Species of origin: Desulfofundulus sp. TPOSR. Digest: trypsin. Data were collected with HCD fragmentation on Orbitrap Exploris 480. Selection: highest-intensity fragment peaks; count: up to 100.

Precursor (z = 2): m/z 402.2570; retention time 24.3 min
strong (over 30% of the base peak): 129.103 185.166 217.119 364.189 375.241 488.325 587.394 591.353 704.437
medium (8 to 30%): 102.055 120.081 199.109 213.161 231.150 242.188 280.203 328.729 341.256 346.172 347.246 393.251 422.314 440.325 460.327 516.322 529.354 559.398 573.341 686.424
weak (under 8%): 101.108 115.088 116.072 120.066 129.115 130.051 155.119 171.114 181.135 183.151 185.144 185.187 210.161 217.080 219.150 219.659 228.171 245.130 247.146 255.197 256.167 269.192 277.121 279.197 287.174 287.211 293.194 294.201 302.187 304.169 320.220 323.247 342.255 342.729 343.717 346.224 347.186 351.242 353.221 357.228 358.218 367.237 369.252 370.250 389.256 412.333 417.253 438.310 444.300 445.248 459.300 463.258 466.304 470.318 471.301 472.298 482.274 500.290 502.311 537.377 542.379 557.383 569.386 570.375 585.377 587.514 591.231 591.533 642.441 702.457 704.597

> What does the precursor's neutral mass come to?
Subtract 1.00728 from the m/z and multiply the result by 2: 802.499 Da.

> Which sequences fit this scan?
VLKVFPT, probability 0.99

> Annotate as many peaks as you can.
y1 120.066; y2 217.119; y3 364.189; y4 463.258; y5 591.353; y6 704.437; b2 213.161; b3 341.256; b4 440.325; b5 587.394; b5^2 294.201; b6^2 342.729; y1-H2O 102.055; y2-H2O 199.109; y4-H2O 445.248; y5-H2O 573.341; y5-H2O^2 287.174; y6-H2O 686.424; y6-H2O^2 343.717; b3-H2O 323.247; b4-H2O 422.314; b5-H2O 569.386; a2 185.166; a4 412.333; a5 559.398; precursor-H2O^2 393.251; int(VF-CO) 219.150; int(KV) 228.171; int(LK) 242.188; int(FP) 245.130; int(VF) 247.146; int(KVF) 375.241; int(KVFP) 472.298; int(LKVF) 488.325; immonium K 101.108; immonium F 120.081

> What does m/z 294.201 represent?
mz=294.201; ion=b5^2; description=the first 5 residues (VLKVF), charge 2+

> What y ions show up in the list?
y1, y2, y3, y4, y5 and y6.